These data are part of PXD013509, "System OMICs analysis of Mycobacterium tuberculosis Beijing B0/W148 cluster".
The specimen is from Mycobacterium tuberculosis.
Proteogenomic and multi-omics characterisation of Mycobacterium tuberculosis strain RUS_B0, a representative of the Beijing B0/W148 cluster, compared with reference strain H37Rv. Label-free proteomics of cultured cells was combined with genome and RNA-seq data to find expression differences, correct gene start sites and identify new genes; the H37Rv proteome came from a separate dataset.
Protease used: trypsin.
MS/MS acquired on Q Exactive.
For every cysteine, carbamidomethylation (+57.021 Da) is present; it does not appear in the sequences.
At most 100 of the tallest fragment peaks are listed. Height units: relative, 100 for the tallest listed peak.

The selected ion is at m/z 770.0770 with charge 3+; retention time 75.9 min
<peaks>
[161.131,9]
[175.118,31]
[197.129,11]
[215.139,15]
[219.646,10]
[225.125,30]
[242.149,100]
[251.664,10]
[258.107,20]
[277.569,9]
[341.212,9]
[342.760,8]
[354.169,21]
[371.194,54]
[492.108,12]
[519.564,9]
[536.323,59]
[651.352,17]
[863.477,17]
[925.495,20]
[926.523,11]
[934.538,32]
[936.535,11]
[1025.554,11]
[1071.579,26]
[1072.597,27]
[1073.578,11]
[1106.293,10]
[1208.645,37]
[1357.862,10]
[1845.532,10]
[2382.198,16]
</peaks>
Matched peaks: 175.118 y1, 536.323 y4, 651.352 y5, 934.538 y8, 1071.579 y9, 1208.645 y10, 242.149 b2, 371.194 b3, 225.125 b2-17, 354.169 b3-17, 258.107 internal-QE
Rank 1: LQEIAANNFVHHALVDYVVR [probable]
Mods: none | Molecular formula: C105H162N30O29 | Bond coverage: 8 of 19 | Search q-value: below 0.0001 | From protein: Chaperone MoxR1 (moxR1, Q79FN7) | Species: Mycobacterium tuberculosis | Neutral mass: 2307.209 Da | Order not shown by the fragments: L1-Q2, I4-V10, A13-V15, Y17-V19